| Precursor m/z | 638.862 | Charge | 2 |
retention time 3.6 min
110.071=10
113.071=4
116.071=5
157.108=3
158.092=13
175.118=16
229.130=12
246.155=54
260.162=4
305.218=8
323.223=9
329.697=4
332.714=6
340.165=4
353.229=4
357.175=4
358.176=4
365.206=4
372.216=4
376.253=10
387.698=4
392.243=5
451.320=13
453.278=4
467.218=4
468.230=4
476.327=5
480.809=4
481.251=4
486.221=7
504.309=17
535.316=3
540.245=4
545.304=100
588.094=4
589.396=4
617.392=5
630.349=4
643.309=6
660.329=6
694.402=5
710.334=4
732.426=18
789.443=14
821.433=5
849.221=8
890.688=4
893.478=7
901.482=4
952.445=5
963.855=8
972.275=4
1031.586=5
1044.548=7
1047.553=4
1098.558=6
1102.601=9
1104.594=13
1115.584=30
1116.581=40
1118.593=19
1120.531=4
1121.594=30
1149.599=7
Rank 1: (tmtpro)-AQLDGLEAR
Certainty: 99%
Modifications: a TMTpro tag on the N-terminus | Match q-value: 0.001 | Taxon: Homo sapiens | Neutral mass: 1275.709 Da | Specificity: one end was not made by the enzyme | Stretches of unproven order: L6-E7
Identified fragments:
157.11 y1-H2O
158.09 y1-NH3
175.12 y1
229.13 y2-NH3
246.16 y2
357.18 internal-QLD
358.18 y3-NH3
376.25 b1
504.31 b2
545.30 y5
589.40 a3
617.39 b3
630.35 prec-NH3++
643.31 y6-NH3
660.33 y6
732.43 b4
789.44 b5
901.48 y8
1031.59 b7
1102.60 b8

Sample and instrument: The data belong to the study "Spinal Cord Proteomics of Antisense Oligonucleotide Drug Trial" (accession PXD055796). Organism: Homo sapiens. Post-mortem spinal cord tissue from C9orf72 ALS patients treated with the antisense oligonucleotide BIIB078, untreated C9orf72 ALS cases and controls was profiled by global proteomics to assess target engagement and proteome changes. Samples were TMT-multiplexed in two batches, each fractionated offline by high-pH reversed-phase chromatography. Recorded for this sample: run type: fraction series; material: spinal cord tissue; extract: high-pH reversed-phase peptide fraction; fraction: 55. The peptides result from digestion with trypsin. The mass spectrometer used was Orbitrap Astral, with HCD as the fragmentation method.